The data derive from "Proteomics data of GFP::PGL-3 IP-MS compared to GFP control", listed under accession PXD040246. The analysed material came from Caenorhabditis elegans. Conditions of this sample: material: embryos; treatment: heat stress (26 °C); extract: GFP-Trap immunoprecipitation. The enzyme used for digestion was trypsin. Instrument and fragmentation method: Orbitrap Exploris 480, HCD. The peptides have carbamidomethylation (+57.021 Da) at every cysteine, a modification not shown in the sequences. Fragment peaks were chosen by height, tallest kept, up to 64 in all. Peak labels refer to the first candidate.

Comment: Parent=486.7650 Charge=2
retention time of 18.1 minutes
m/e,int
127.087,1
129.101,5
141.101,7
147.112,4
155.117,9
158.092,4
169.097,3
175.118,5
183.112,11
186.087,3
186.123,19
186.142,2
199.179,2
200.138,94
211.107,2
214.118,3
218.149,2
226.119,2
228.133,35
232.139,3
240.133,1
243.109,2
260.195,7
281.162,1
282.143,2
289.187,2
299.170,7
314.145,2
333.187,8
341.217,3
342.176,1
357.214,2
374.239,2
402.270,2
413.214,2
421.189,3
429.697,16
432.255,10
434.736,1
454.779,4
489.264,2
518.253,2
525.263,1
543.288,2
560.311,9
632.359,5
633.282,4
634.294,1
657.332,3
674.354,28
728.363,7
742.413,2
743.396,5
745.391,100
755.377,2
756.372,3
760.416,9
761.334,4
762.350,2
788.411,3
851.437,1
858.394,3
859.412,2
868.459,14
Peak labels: 158.092 = y1-NH3, 175.118 = y1, 186.087 = int(AN), 200.138 = a2, 211.107 = b2-NH3, 228.133 = b2, 232.139 = y2, 243.109 = int(NQ), 281.162 = b3-H2O, 282.143 = b3-NH3, 299.170 = b3, 314.145 = int(ANQ), 333.187 = y3, 342.176 = int(NQV), 413.214 = b4, 432.255 = y4, 543.288 = y5-NH3, 560.311 = y5, 657.332 = y6-NH3, 674.354 = y6, 728.363 = y7-NH3, 745.391 = y7
Peptide: NIANQVTGR
Est. probability: 99%
Calculated mass: 971.5148 Da
Cleavages seen: 7 of 8
Protein match: MHD domain-containing protein (apm-3, Q20736)
Location: 142-150
Taxon: Caenorhabditis elegans
Stretches of unproven order: N1-I2